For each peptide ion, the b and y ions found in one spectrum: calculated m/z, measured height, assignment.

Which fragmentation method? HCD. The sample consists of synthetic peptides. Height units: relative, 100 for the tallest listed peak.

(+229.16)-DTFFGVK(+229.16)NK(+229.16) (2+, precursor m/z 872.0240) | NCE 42
345.197  100% = b1; 376.276  45% = y1;
446.245  66% = b2; 473.826  3% = y4^2;
490.319  45% = y2; 502.337  7% = y5^2;
575.871  7% = y6^2; 593.313  47% = b3;
627.368  3% = b7^2; 649.405  3% = y7^2;
699.929  10% = y8^2; 740.382  28% = b4;
797.403  52% = b5; 847.577  33% = y3;
896.472  22% = b6; 946.645  6% = y4;
1003.666  19% = y5; 1150.735  12% = y6;
1253.729  5% = b7; 1297.803  5% = y7;
1367.772  5% = b8; 1398.851  7% = y8

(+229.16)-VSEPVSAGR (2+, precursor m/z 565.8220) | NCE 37
175.119  46% = y1; 232.140  8% = y2;
303.178  7% = y3; 329.239  42% = b1;
390.210  8% = y4; 416.271  20% = b2;
489.278  2% = y5; 545.313  100% = b3;
586.331  93% = y6; 642.366  18% = b4;
715.373  10% = y7; 741.434  32% = b5;
802.405  77% = y8; 828.466  28% = b6;
899.504  14% = b7; 956.525  28% = b8

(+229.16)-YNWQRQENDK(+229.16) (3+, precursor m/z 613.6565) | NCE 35
376.276  100% = y1; 393.234  21% = b1;
489.261  37% = b5^2; 491.303  26% = y2;
507.276  47% = b2; 509.778  5% = y6^2;
553.291  5% = b6^2; 605.346  47% = y3;
617.812  26% = b7^2; 666.847  11% = y8^2;
674.833  16% = b8^2; 693.356  32% = b3;
723.868  26% = y9^2; 732.347  79% = b9^2;
734.388  21% = y4; 821.414  21% = b4;
862.447  21% = y5

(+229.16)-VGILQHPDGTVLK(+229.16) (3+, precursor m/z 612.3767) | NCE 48
329.239  30% = b1; 376.276  55% = y1;
386.260  81% = b2; 439.276  1% = b6^2;
489.360  37% = y2; 499.344  100% = b3;
588.428  9% = y3; 612.428  43% = b4;
689.476  3% = y4; 740.487  24% = b5;
746.497  10% = y5; 861.524  6% = y6;
877.546  2% = b6; 958.577  5% = y7

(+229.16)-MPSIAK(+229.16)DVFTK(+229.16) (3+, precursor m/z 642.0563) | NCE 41
361.211  100% = b1; 376.276  36% = y1;
458.263  4% = b2; 477.323  35% = y2;
543.841  5% = b6^2; 545.295  15% = b3;
598.376  9% = y6^2; 601.354  49% = b7^2;
624.392  43% = y3; 633.895  15% = y7^2;
650.889  9% = b8^2; 658.380  14% = b4;
690.437  9% = y8^2; 723.460  44% = y4;
729.417  9% = b5; 733.953  11% = y9^2;
774.947  3% = b10^2; 782.479  85% = y10^2;
838.487  26% = y5; 1195.745  3% = y6;
1201.702  4% = b7; 1266.782  5% = y7;
1466.898  2% = y9

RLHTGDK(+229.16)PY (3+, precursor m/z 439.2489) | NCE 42
182.081  6% = y1; 204.129  24% = b3^2;
254.653  6% = b4^2; 270.192  33% = b2;
279.134  59% = y2; 283.164  5% = b5^2;
340.677  13% = b6^2; 407.251  37% = b3;
519.306  8% = b7^2; 565.320  8% = b5;
680.347  100% = b6; 808.440  4% = y5

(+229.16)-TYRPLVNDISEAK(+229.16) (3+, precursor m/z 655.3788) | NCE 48
325.695  14% = b3^2; 331.218  57% = b1;
374.221  6% = b4^2; 376.276  70% = y1;
430.763  9% = b5^2; 447.313  77% = y2;
480.297  4% = b6^2; 494.281  43% = b2;
537.319  16% = b7^2; 576.355  22% = y3;
594.832  100% = b8^2; 609.351  9% = y9^2;
650.382  11% = b3; 651.374  9% = b9^2;
663.387  52% = y4; 694.890  5% = b10^2;
747.435  3% = b4; 759.412  4% = b11^2;
776.472  18% = y5; 860.519  1% = b5;
891.498  5% = y6; 1005.541  5% = y7;
1073.630  3% = b7; 1104.610  3% = y8;
1188.657  23% = b8; 1314.747  3% = y10;
1388.774  1% = b10; 1517.816  1% = b11

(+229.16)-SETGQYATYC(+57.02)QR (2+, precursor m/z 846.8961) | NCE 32
175.119  96% = y1; 303.178  22% = y2;
317.202  44% = b1; 446.245  97% = b2;
463.208  28% = y3; 547.292  40% = b3;
604.314  25% = b4; 626.271  26% = y4;
727.319  30% = y5; 732.373  100% = b5;
895.436  68% = b6; 961.420  49% = y7;
966.473  81% = b7; 1067.521  69% = b8;
1089.478  19% = y8; 1146.500  59% = y9;
1230.584  38% = b9; 1247.547  81% = y10;
1376.590  37% = y11; 1390.615  26% = b10;
1518.673  37% = b11

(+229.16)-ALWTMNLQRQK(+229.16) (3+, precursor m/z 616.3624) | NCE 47
301.207  100% = b1; 330.721  8% = y3^2;
376.276  69% = y1; 394.751  5% = y4^2;
414.291  93% = b2; 504.334  29% = y2;
600.371  42% = b3; 701.418  46% = b4;
832.459  16% = b5; 946.502  15% = b6;
1247.709  7% = y8

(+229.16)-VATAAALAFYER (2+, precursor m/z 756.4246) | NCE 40
175.119  100% = y1; 304.162  10% = y2;
329.239  76% = b1; 400.276  38% = b2;
467.225  8% = y3; 501.323  23% = b3;
572.361  24% = b4; 614.293  5% = y4;
643.398  36% = b5; 685.330  6% = y5;
714.435  53% = b6; 798.414  4% = y6;
827.519  16% = b7; 869.452  4% = y7;
898.556  12% = b8; 940.489  5% = y8;
1011.526  5% = y9; 1045.624  1% = b9;
1112.573  5% = y10; 1183.611  11% = y11;
1337.730  1% = b11

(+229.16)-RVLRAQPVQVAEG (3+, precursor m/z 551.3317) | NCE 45
193.639  2% = b1^2; 205.082  3% = y2;
377.766  7% = b4^2; 386.271  9% = b1;
413.285  8% = b5^2; 477.314  21% = b6^2;
525.840  22% = b7^2; 575.375  86% = b8^2;
639.404  100% = b9^2; 688.938  12% = b10^2;
724.457  2% = b11^2

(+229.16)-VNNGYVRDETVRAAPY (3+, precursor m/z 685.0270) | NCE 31
182.081  9% = y1; 279.134  100% = y2;
329.239  12% = b1; 350.171  4% = y3;
443.282  5% = b2; 516.793  10% = b7^2;
557.324  6% = b3; 574.307  32% = b8^2;
577.309  5% = y5; 614.346  28% = b4;
638.836  22% = y11^2; 676.378  20% = y6;
689.352  15% = b10^2; 738.886  10% = b11^2;
748.878  5% = y13^2; 777.425  32% = y7;
862.921  15% = y15^2; 876.478  6% = b6;
906.468  11% = y8; 1021.495  13% = y9

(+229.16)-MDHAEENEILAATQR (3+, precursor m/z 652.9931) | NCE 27
175.119  3% = y1; 303.178  2% = y2;
307.152  17% = b3^2; 342.670  12% = b4^2;
404.225  8% = y3; 407.192  26% = b5^2;
471.713  25% = b6^2; 475.262  18% = y4;
528.734  26% = b7^2; 546.299  43% = y5;
593.256  100% = b8^2; 613.297  9% = b3;
649.798  27% = b9^2; 659.383  55% = y6;
684.334  5% = b4; 706.340  6% = b10^2;
741.858  2% = b11^2; 772.468  16% = y7;
813.376  3% = b5; 901.510  5% = y8;
942.419  2% = b6; 1015.553  4% = y9;
1144.596  3% = y10; 1185.504  2% = b8;
1273.638  1% = y11